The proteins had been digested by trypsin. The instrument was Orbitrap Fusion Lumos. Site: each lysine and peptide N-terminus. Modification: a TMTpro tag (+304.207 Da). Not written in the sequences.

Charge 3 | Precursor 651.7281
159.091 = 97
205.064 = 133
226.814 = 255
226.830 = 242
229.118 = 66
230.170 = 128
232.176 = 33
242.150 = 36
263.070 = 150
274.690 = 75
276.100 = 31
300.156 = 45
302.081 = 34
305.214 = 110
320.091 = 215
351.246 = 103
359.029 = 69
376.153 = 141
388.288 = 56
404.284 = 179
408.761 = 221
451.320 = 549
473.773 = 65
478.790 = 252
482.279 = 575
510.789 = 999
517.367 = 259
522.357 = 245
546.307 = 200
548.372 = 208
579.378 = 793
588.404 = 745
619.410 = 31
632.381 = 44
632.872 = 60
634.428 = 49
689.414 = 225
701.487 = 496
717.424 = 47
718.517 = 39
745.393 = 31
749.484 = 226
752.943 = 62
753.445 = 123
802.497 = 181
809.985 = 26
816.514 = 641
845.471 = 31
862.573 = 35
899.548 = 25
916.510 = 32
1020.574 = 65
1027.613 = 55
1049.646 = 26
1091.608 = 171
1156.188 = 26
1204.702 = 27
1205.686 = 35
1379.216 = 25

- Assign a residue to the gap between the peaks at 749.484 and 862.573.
  The spacing comes out at 113.089. That corresponds to leucine or isoleucine (L/I), residue mass 113.084.

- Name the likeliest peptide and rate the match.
  VLALDM[Oxidation]GALVAGAK, 99%

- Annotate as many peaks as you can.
  579.378 [y3], 588.404 [b3], 816.514 [b5], 451.320 [y1], 701.487 [b4], 517.367 [b2], 522.357 [y2], 749.484 [y5], 320.091 [internal-DM[Oxidation]G], 404.284 [b1], 1091.608 [b8], 263.070 [internal-DM[Oxidation]], 376.153 [internal-LDM[Oxidation]], 205.064 [internal-M[Oxidation]G], 305.214 [tag ion], 229.118 [internal-LD], 1020.574 [b7], 1027.613 [b8-CH4SO], 300.156 [internal-ALD], 242.150 [internal-GAL], 862.573 [y6], 276.100 [internal-M[Oxidation]GA], 1204.702 [b9], 899.548 [b6-CH4SO]

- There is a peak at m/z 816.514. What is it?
  The ion b5 gives the peak at m/z 816.514; it corresponds to the first 5 residues (VLALD), charge 1+.

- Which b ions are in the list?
  b1, b2, b3, b4, b5, b7, b8 and b9.

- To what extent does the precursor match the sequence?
  The calculated m/z equals 651.7281; accordingly, the error equals 0.0 ppm.